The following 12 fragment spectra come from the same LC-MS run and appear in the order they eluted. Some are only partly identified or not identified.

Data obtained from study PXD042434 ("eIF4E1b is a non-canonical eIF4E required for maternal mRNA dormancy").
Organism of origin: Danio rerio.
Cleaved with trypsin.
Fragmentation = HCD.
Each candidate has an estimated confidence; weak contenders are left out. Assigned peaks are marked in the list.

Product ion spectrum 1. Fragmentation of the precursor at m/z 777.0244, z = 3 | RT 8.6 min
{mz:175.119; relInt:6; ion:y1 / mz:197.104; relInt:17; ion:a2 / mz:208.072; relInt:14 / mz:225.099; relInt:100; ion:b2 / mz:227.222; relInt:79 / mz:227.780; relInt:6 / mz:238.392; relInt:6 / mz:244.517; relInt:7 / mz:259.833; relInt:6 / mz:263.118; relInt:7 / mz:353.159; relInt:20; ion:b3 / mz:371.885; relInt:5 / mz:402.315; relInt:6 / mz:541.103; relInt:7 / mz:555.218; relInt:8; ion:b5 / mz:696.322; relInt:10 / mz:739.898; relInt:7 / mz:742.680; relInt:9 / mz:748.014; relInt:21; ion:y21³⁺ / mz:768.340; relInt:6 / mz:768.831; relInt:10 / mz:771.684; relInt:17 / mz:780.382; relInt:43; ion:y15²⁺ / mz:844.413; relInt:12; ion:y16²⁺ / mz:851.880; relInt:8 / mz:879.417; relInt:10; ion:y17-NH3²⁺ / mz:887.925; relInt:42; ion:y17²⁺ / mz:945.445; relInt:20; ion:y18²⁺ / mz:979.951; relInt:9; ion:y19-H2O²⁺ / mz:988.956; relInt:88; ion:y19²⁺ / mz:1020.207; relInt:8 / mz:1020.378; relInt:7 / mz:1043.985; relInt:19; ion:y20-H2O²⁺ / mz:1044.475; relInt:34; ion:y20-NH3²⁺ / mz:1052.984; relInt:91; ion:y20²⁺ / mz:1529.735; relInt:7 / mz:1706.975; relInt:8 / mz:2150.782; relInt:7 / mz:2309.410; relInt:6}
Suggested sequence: SHQSDSQPTSSTR(me)GSSHTSANR
Estimated probability: 30%
Not ruled out: another sequence or form, 70%

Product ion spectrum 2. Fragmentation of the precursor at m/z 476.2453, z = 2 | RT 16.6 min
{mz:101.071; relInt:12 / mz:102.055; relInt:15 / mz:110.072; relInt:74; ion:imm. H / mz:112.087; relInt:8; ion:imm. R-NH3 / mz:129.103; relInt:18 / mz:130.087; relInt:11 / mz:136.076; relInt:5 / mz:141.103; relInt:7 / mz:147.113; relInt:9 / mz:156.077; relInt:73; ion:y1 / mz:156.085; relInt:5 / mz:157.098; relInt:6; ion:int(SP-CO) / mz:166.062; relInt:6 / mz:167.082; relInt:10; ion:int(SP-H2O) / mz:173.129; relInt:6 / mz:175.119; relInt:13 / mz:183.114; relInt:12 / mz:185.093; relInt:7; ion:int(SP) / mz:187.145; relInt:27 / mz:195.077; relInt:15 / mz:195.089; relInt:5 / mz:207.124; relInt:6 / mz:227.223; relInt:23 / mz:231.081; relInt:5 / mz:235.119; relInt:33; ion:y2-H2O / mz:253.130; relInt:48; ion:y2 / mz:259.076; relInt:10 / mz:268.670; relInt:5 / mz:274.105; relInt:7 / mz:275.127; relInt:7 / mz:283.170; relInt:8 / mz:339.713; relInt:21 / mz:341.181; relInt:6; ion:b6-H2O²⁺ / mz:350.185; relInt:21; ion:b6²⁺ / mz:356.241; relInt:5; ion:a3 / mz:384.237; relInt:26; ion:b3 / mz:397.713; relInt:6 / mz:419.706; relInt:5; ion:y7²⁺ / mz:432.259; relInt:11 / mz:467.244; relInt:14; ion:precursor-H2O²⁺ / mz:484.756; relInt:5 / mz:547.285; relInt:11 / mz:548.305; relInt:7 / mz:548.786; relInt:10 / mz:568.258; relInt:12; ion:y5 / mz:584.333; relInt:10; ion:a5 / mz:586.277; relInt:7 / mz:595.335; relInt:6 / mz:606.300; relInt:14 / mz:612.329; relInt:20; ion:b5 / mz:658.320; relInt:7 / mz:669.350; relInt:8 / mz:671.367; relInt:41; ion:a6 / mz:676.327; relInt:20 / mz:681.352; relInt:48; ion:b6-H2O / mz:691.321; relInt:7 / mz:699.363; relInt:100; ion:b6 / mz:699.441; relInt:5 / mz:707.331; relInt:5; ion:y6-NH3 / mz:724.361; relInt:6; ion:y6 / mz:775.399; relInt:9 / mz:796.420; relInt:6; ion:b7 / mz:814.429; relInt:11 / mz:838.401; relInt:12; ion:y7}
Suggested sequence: LNRPMSPH
Estimated probability: 99%
Formula: C40H66N14O11S
Cleavages seen: 6 of 7
Source protein: Succinate dehydrogenase cytochrome b560 subunit, mitochondrial (sdhc, B0S5Q2)
Position in protein: 48-55
Protein's organism: Danio rerio

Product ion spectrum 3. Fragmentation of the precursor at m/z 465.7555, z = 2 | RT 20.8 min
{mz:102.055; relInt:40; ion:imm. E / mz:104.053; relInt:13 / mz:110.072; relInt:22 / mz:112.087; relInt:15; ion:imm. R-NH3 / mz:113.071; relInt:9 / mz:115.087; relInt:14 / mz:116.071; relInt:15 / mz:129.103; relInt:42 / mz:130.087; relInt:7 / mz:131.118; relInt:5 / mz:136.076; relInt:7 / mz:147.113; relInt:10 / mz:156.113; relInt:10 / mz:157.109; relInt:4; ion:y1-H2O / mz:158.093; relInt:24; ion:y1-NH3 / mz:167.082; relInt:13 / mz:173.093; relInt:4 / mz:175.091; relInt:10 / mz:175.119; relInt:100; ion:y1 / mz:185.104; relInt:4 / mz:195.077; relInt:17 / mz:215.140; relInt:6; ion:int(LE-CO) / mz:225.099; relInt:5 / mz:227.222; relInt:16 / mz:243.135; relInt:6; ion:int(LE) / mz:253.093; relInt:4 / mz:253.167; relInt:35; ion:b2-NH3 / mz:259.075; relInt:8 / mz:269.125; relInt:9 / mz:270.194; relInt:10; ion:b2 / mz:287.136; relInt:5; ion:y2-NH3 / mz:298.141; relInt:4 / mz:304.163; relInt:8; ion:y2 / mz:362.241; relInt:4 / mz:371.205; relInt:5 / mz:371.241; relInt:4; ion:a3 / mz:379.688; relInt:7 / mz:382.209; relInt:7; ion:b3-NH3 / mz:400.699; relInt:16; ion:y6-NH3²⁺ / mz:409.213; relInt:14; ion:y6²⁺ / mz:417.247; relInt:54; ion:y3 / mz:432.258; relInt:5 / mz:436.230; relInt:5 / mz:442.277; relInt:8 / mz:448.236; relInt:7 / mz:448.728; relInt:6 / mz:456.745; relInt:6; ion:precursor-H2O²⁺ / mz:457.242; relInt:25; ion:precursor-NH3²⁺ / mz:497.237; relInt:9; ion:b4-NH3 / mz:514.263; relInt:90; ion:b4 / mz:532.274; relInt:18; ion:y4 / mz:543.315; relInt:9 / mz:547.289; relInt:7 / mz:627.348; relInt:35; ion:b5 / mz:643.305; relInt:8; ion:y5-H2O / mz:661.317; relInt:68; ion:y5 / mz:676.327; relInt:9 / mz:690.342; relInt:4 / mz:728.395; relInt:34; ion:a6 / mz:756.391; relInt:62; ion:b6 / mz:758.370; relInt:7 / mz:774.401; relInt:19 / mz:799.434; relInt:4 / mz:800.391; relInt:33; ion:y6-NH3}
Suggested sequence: LREDLER
Estimated probability: 90%
Formula: C38H67N13O14
Cleavages seen: 6 of 6

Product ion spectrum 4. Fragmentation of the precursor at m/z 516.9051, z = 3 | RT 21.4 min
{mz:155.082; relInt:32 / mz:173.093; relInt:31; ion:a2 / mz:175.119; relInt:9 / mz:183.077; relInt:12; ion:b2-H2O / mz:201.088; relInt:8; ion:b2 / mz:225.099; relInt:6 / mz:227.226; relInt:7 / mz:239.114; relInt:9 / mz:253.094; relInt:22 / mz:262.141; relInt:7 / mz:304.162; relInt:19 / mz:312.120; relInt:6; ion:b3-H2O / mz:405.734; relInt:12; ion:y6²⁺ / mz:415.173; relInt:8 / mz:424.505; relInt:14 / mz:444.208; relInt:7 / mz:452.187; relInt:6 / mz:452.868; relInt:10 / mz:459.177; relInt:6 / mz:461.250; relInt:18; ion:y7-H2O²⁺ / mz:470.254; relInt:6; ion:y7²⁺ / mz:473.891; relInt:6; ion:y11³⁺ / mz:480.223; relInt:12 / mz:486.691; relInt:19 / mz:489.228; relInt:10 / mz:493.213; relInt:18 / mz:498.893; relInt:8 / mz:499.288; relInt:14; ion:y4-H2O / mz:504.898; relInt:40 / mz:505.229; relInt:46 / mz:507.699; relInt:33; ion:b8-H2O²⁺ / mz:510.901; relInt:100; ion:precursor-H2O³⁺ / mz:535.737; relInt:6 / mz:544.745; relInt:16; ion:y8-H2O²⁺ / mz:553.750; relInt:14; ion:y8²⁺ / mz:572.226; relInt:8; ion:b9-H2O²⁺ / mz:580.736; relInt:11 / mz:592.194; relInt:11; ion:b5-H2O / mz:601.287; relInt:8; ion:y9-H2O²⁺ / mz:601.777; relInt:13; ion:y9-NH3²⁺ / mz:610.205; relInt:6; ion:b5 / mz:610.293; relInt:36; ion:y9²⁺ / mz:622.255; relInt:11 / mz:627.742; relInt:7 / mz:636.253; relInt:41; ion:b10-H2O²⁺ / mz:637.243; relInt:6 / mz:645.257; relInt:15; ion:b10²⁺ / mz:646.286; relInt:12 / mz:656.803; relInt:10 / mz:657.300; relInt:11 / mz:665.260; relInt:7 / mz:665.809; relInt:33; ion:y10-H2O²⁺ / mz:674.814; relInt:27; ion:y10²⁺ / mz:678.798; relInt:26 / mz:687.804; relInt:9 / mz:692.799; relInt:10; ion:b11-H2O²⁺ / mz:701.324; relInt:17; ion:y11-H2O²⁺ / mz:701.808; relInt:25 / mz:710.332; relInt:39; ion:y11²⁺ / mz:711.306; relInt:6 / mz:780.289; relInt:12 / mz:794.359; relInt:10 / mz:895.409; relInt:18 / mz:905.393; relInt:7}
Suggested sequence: EAELEEHREQIK plus a calcium ion in place of two protons (+37.947 Da), site not determined
Estimated probability: 90%
Source protein: Eukaryotic translation initiation factor 4 gamma 1a isoform X1 (eif4g1a, A0A8M3B020)
Position in protein: 1031-1042
Protein's organism: Danio rerio

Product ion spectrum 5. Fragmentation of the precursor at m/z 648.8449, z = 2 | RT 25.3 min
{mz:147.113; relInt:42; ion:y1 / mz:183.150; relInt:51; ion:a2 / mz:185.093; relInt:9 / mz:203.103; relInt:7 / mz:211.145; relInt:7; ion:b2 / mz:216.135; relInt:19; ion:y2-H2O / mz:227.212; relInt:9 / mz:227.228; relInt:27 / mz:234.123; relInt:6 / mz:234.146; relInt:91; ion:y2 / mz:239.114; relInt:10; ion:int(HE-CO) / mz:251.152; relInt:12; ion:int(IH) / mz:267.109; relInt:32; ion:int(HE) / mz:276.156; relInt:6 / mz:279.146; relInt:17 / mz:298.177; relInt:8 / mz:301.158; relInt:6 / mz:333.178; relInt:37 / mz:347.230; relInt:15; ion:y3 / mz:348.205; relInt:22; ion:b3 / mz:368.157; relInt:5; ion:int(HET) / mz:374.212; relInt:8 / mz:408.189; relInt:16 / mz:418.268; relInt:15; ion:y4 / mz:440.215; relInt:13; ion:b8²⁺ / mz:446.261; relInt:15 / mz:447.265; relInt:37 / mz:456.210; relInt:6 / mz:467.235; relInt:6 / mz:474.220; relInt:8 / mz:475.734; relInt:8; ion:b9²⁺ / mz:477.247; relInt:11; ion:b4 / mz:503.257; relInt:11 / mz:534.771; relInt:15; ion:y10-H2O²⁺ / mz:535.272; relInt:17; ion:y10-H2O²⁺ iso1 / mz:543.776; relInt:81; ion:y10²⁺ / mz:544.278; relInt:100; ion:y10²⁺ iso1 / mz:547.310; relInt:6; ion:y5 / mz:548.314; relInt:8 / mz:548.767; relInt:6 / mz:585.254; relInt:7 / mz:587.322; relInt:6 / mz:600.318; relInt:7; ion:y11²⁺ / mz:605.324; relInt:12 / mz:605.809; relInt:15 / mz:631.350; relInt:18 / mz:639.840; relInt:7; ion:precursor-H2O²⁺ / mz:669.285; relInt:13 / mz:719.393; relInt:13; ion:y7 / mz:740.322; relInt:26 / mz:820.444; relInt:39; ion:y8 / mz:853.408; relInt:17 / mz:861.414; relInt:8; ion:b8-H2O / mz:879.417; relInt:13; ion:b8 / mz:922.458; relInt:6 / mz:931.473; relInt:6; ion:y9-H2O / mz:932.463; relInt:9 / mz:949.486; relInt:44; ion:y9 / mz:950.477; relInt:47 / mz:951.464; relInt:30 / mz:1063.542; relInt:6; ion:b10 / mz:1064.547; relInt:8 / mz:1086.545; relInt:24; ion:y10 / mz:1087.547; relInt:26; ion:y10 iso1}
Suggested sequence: PIHETATEAISK
Estimated probability: 99%
Formula: C56H93N15O20
Cleavages seen: 10 of 11
Source protein: Vitellogenin 6 precursor (vtg6, A0A8M1NG90)
Position in protein: 471-482
Protein's organism: Danio rerio

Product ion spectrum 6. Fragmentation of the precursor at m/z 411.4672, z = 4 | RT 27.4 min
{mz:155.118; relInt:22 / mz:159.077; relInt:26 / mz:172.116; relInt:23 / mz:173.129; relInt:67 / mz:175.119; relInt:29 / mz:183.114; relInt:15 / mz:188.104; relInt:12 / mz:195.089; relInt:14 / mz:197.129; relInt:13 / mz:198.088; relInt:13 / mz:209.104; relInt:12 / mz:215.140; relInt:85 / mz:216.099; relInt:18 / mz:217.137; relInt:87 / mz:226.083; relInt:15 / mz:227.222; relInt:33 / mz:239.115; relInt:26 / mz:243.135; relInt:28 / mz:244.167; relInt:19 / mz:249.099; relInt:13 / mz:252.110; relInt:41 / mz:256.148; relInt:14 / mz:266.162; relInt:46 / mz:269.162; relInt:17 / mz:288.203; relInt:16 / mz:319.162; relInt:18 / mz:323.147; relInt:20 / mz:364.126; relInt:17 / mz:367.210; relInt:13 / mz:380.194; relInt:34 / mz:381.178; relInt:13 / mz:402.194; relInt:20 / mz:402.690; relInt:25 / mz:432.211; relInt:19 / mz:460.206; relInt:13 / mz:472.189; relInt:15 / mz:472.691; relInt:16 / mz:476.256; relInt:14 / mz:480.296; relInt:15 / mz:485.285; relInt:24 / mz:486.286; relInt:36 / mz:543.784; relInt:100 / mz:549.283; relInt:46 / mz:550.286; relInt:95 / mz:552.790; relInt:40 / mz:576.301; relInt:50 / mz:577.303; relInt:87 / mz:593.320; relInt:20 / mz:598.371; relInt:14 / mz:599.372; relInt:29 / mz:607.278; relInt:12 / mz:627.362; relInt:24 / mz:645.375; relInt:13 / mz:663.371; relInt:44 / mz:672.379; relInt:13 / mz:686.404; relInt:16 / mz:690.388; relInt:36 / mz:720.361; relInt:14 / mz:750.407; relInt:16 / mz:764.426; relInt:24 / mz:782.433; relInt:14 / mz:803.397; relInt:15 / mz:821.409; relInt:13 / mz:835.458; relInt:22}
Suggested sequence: not identified

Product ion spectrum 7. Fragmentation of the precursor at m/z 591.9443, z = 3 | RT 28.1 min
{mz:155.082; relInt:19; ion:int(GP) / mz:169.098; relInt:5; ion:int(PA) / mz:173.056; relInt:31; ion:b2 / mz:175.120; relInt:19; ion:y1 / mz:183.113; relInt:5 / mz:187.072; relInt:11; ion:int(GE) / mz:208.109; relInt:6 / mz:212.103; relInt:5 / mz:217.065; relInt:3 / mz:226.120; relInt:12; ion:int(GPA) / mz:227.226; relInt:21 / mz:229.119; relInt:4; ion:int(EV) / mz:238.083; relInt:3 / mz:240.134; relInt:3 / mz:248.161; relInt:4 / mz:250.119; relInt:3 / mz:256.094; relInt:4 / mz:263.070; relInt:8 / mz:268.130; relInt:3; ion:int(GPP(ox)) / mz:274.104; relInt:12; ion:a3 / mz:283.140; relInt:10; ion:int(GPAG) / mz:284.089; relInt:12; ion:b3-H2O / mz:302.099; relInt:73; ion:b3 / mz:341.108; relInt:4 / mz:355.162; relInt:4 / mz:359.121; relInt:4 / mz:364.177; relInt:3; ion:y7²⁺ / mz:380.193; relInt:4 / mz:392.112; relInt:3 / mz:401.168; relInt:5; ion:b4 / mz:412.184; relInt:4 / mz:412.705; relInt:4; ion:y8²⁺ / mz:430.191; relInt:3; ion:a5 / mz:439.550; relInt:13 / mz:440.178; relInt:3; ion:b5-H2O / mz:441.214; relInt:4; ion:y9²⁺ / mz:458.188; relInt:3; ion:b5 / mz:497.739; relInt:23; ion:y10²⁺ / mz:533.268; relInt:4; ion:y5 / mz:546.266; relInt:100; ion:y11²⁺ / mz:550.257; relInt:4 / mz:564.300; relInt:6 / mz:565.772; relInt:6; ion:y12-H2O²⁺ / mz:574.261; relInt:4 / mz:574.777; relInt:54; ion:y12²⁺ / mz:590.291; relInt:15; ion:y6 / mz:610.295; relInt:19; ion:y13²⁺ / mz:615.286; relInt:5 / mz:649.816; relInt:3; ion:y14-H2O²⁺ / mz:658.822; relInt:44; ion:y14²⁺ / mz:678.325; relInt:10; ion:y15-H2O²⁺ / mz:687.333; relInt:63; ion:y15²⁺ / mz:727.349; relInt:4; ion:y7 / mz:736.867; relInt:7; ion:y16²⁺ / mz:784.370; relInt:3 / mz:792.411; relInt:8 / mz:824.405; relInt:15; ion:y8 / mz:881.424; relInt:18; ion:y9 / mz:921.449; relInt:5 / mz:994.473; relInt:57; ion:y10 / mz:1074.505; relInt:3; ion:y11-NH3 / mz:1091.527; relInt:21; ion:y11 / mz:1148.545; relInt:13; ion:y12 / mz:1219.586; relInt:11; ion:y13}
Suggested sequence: DGEVGPAGPP(ox)GPHGTAGER
Estimated probability: 90%
Formula: C73H112N24O28
Cleavages seen: 14 of 18
Source protein: Collagen, type V, alpha 2a precursor (col5a2a, A0A8M1NTE7)
Position in protein: 635-653
Protein's organism: Danio rerio

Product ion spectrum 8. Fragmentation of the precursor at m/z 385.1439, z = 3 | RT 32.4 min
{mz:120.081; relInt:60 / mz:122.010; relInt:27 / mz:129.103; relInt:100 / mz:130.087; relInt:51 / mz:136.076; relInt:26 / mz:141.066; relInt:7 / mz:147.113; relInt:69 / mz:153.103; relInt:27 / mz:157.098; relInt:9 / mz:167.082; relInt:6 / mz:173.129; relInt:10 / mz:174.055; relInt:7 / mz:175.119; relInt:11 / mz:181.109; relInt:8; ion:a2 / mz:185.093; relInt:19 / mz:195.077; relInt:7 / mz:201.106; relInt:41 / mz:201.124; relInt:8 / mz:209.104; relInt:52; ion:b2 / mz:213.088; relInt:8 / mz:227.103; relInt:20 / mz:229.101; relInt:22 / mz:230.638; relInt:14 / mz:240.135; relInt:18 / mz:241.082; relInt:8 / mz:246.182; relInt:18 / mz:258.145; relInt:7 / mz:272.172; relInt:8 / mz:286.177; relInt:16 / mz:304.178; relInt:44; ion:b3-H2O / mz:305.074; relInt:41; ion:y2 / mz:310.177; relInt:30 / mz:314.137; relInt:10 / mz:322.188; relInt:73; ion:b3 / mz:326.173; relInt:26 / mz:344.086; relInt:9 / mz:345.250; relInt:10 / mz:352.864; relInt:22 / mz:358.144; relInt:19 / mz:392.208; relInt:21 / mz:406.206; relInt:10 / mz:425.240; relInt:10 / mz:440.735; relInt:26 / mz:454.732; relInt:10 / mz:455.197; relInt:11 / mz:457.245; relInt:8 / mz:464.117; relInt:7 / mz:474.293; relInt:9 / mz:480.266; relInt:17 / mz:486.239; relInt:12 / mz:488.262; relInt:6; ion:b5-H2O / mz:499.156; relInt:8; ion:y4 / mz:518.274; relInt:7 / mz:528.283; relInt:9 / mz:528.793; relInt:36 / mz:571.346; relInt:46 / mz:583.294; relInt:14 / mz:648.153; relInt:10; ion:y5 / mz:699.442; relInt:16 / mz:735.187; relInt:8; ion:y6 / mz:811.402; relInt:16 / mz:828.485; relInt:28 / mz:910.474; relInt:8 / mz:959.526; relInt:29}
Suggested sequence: HALPSC[+45.9877]GHHC[+45.9877]
Estimated probability: 85%
Not ruled out: another sequence or form, 15%
Source protein: Bucky ball (buc, H0WFA5)
Position in protein: 495-504
Protein's organism: Danio rerio

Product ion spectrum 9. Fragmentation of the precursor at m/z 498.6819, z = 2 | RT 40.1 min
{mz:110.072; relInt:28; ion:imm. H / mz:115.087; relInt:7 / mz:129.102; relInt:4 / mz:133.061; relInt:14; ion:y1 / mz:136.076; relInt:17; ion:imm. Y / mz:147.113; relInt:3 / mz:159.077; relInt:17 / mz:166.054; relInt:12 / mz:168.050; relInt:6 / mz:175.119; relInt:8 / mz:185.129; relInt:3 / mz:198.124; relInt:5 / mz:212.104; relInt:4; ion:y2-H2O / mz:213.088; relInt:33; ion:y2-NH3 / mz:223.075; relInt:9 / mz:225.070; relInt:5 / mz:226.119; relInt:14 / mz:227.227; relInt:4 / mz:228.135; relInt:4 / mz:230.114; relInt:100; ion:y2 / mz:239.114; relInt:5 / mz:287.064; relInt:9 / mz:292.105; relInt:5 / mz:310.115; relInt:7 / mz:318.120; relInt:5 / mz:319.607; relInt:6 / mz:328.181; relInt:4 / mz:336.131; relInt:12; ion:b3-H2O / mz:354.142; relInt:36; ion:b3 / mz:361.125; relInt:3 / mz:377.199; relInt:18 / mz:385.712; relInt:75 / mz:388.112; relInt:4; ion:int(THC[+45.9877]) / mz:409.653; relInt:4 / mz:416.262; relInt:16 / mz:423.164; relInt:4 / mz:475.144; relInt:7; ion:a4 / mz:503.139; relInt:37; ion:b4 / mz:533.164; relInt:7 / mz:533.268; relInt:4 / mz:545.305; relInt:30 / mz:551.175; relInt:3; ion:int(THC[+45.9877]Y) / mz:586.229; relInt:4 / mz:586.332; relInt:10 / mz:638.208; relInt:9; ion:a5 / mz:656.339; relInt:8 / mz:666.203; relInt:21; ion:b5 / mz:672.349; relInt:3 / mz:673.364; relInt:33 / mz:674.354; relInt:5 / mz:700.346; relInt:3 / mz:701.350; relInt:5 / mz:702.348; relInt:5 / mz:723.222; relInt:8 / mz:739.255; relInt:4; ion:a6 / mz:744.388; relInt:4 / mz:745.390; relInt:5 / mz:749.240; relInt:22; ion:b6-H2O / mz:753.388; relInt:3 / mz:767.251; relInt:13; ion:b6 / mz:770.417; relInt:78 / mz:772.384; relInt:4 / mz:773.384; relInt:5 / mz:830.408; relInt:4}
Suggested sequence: DTHC[+45.9877]YTPN
Estimated probability: 85%
Not ruled out: another sequence or form, 15%

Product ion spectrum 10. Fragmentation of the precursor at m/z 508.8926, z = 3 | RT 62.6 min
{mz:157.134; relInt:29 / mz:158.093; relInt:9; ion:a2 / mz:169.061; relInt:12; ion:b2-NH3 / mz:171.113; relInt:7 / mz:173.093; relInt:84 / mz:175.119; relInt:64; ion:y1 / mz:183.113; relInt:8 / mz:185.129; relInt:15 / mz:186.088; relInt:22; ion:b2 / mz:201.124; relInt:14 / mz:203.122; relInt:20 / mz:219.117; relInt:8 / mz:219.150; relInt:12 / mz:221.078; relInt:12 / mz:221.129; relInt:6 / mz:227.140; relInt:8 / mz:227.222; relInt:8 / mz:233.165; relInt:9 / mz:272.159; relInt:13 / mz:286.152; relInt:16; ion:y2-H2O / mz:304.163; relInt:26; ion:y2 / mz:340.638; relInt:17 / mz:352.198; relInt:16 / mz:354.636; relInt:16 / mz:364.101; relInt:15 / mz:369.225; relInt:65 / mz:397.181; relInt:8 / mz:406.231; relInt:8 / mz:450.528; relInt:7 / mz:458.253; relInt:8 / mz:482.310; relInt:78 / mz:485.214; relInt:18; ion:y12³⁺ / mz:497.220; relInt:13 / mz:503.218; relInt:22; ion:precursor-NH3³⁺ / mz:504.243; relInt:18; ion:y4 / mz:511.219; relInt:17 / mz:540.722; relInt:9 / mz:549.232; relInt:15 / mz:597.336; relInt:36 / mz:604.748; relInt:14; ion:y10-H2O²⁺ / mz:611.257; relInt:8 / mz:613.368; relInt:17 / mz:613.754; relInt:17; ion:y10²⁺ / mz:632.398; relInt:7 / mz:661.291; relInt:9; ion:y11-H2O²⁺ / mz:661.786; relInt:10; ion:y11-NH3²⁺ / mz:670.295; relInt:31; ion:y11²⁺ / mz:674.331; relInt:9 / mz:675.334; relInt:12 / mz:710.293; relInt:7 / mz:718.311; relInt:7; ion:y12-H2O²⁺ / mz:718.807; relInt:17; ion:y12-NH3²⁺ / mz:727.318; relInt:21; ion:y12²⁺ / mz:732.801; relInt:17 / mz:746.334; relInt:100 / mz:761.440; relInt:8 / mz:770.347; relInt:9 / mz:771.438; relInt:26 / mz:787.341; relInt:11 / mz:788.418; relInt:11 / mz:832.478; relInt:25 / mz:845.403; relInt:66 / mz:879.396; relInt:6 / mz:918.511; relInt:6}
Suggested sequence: ANLENQIAEAEER, carrying a calcium ion in place of two protons (+37.947 Da) at an undetermined site
Estimated probability: 90%
Source protein: Keratin, type II cytoskeletal 8 (krt8, Q6NWF6)
Position in protein: 353-365
Protein's organism: Danio rerio

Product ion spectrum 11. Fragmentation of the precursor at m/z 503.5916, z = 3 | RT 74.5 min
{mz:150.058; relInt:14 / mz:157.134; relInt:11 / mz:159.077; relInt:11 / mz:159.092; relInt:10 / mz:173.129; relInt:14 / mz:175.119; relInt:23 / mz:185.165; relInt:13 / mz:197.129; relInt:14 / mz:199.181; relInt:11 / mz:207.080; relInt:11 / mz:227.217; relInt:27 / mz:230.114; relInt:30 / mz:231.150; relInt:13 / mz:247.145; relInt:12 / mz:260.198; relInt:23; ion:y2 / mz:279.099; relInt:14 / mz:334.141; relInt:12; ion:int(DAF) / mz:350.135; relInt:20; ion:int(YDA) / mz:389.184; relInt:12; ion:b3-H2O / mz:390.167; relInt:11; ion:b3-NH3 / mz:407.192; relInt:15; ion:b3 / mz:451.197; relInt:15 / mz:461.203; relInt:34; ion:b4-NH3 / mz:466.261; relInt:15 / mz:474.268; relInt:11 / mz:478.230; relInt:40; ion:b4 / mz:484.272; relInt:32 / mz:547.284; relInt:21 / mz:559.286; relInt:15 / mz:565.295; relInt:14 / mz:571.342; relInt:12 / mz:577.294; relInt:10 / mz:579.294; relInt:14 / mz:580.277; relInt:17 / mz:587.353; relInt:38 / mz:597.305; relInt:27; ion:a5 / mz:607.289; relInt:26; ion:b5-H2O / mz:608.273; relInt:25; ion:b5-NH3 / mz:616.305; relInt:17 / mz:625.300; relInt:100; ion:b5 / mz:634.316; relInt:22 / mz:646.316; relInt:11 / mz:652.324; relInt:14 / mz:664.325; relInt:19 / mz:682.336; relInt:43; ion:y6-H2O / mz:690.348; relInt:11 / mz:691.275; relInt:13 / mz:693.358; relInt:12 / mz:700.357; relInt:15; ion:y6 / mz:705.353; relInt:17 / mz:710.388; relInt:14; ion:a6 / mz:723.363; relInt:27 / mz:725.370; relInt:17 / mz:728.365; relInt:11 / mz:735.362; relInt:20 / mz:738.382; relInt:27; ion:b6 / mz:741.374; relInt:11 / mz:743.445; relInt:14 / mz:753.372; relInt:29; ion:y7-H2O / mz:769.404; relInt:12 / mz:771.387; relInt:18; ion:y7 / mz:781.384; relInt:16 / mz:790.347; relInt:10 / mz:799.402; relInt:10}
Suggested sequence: KYDAFLASESLIK with an aluminium ion in place of three protons (+23.958 Da) (unlocalised)
Estimated probability: 90%
Source protein: Large ribosomal subunit protein uL1 (rpl10a, Q6PC69)
Position in protein: 105-117
Protein's organism: Danio rerio

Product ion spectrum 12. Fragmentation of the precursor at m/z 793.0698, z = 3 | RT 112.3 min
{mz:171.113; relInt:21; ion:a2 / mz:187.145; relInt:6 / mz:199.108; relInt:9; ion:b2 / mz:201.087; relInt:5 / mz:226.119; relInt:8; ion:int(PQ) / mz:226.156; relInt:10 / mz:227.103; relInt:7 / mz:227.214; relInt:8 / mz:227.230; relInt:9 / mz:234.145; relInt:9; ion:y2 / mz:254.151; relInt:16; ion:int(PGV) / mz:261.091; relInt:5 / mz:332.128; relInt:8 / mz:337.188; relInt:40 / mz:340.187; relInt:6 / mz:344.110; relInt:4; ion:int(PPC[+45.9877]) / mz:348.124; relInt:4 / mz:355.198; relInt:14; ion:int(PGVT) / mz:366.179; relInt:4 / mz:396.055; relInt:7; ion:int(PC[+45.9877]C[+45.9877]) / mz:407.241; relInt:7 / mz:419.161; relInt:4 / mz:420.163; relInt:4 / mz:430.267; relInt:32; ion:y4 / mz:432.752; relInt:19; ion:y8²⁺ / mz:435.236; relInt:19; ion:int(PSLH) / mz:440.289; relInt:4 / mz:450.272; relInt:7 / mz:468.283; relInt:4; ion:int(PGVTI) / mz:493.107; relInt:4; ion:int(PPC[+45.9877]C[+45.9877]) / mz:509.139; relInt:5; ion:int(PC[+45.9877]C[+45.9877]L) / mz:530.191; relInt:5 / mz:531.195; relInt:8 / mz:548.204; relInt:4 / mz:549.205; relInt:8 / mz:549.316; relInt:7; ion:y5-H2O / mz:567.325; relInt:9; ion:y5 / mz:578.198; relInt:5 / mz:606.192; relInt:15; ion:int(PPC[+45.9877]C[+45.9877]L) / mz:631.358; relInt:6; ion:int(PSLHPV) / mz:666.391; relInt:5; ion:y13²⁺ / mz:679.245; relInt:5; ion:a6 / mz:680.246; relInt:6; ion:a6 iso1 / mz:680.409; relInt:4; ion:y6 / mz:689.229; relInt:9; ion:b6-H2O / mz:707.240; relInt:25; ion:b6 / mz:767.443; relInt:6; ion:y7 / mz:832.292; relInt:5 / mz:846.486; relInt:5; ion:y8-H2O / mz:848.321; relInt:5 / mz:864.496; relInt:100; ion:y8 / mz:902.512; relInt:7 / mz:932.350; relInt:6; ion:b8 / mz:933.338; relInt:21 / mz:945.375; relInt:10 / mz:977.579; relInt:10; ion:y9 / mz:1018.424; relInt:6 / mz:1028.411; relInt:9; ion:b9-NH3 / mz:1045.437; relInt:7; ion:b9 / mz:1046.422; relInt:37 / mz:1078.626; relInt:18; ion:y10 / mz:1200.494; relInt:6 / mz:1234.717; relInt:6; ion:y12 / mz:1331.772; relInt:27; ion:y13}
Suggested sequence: TPPC[+45.9877]C[+45.9877]LPQIPGVTIPSLHPVSK with an M+1 precursor
Estimated probability: 85%
Not ruled out: another sequence or form, 15%
Source protein: Eukaryotic translation initiation factor 4E-binding protein 3-like (eif4ebp3l, Q98TT6)
Position in protein: 66-87
Protein's organism: Danio rerio